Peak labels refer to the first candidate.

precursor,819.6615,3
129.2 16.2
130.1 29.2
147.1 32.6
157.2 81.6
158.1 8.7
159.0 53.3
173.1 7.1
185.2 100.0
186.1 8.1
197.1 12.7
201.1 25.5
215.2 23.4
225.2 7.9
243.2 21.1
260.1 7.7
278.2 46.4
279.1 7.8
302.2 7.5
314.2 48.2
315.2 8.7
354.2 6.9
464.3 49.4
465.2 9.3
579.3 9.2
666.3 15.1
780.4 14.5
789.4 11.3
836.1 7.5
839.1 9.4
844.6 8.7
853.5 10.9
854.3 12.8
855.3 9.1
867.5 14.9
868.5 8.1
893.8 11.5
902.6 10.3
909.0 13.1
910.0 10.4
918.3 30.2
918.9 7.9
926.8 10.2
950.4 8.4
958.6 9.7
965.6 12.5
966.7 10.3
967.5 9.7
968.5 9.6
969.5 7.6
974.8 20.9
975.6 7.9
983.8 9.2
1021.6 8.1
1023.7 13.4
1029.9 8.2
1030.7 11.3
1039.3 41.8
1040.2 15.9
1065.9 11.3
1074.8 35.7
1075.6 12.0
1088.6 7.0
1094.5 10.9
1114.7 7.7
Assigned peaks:
185.2,b2
157.2,a2
159.0,immonium W
464.3,y3
314.2,b3
278.2,y2
147.1,y1
130.1,y1-NH3
129.2,y1-H2O
666.3,y5
867.5,y7
780.4,y6
1023.7,y17-H3PO4++
1094.5,y10-H3PO4
902.6,y15-H3PO4++
968.5,y8
465.2,y3 13C
579.3,y4
950.4,y8-H2O
868.5,y7 13C
260.1,y2-H2O
First choice: IAELEEERS(ph)QGS(ph)TSNSDWMK (prob. 65%) / IAELEEERS(ph)QGST(ph)SNSDWMK (prob. 20%) / IAELEEERSQGS(ph)T(ph)SNSDWMK (prob. 10%)
Source protein: Microtubule-associated protein 1B (Map1b, P14873); Location: 328-347; Species: Mus musculus; Precursor neutral mass: 2455.963 Da

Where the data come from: Sample organism: Mus musculus. These spectra were measured on Orbitrap Fusion Lumos. The fragment scans are low resolution (about ±0.5 m/z).